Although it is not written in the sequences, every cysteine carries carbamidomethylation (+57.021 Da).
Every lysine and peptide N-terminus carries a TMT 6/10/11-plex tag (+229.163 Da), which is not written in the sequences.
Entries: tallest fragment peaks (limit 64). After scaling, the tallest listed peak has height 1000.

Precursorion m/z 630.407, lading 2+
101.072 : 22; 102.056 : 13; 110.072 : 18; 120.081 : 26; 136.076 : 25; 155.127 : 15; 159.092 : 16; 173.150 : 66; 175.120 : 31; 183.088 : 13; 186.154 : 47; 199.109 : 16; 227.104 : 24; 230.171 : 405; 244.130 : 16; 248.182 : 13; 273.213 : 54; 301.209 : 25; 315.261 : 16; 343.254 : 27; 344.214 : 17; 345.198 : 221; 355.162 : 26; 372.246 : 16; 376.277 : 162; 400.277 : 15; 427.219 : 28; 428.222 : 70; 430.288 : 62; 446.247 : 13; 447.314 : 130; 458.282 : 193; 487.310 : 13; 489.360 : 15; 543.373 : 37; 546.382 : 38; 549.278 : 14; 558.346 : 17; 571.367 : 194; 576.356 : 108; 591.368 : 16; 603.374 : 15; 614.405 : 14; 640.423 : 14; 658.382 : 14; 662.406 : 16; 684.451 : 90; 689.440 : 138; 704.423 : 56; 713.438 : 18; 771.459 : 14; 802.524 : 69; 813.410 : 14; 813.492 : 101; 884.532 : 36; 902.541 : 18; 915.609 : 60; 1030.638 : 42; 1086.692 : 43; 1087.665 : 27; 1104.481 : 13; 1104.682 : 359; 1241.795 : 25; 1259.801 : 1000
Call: DLIIEAK
Estimated confidence: 0.90
Lower-ranked matches: none found
Formula: C52[13C]8H104N10[15N]2O16 | Matched intensity: 68% | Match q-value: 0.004 | Protein match: Cyanate hydratase (cynS, Q0K572) | Position in protein: 8-14 | Taxon: Cupriavidus necator | Measured neutral mass: 1258.799 Da | Specificity: one end was not made by the enzyme | Stretches of unproven order: none
Labelled peaks:
precursor: 1259.801
cleaved tag: 230.171
b_1: 345.198
b_3: 571.367
b_2: 458.282
y_1: 376.277
y_4: 689.440
y_2: 447.314
y_3: 576.356
b_5: 813.492
b_4: 684.451
y_5: 802.524
a_2: 430.288
y_6: 915.609
a_3: 543.373
b_6: 884.532
y_3-H2O: 558.346
E immonium: 102.056

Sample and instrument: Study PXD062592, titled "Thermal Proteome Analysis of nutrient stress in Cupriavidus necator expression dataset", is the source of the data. Sample species: Cupriavidus necator H16. Proteolysis was carried out with trypsin. The data come from Q Exactive. Processing: isotope clusters collapsed and converted to charge 1; other peaks left as measured.